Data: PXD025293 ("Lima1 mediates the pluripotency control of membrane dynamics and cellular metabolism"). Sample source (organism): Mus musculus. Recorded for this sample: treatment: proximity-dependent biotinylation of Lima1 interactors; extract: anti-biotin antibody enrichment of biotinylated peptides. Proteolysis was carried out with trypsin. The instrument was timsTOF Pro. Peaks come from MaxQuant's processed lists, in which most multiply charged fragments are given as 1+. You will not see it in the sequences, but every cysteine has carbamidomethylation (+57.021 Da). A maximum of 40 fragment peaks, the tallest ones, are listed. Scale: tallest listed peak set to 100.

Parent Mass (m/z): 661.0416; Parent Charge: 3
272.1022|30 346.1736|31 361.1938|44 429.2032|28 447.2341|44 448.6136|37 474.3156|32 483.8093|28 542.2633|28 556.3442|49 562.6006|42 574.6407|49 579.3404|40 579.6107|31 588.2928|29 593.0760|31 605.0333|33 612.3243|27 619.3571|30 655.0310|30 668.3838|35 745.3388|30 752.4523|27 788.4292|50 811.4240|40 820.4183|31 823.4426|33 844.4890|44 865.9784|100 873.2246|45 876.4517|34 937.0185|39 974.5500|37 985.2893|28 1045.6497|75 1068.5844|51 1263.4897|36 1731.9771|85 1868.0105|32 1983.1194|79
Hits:
1. LHLLDRLLAFLYSGGHR: uncertain, 60%
Fragment assignments: prec-18^3 655.0310; b7-17 844.4890; y15^2 865.9784; b9 1045.6497; y16 1868.0105